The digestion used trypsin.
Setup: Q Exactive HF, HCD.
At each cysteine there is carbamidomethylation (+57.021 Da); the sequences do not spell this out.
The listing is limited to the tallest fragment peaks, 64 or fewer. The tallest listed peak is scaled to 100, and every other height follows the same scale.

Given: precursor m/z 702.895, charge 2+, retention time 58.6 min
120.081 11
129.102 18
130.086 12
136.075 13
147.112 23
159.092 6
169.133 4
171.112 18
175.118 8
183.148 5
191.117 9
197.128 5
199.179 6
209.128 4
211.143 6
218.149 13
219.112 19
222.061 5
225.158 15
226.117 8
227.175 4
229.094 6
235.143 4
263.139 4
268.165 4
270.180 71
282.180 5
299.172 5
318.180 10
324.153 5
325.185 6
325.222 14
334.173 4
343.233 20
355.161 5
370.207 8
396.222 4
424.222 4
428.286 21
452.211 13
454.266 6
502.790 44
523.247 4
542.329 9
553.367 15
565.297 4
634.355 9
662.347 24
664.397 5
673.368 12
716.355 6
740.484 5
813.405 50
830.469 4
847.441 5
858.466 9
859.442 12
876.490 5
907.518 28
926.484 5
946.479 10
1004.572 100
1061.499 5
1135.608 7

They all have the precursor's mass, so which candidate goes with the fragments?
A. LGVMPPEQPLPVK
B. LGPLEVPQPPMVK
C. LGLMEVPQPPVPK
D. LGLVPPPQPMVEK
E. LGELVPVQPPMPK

Selected: A, LGVMPPEQPLPVK.

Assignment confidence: 99%
Annotated peaks:
129.102: y1-H2O
130.086: y1-NH3
147.112: y1
169.133: internal PV-CO
171.112: b2
183.148: internal PL-CO
197.128: internal PV
211.143: internal PL
226.117: internal QP
270.180: b3
324.153: internal PPE
325.222: y3-H2O
343.233: y3
355.161: internal PEQ
452.211: internal PPEQ
454.266: y8 2+
502.790: y9 2+
553.367: y5
565.297: internal PEQPL
662.347: internal PPEQPL
664.397: y6-NH3
907.518: y8
1004.572: y9
1135.608: y10
Looks chimeric with: FAVYLPPQAESGK (2+, m/z 703.87): b2 219.112, b3 318.180, y7 716.355, y8 813.405, y9 926.484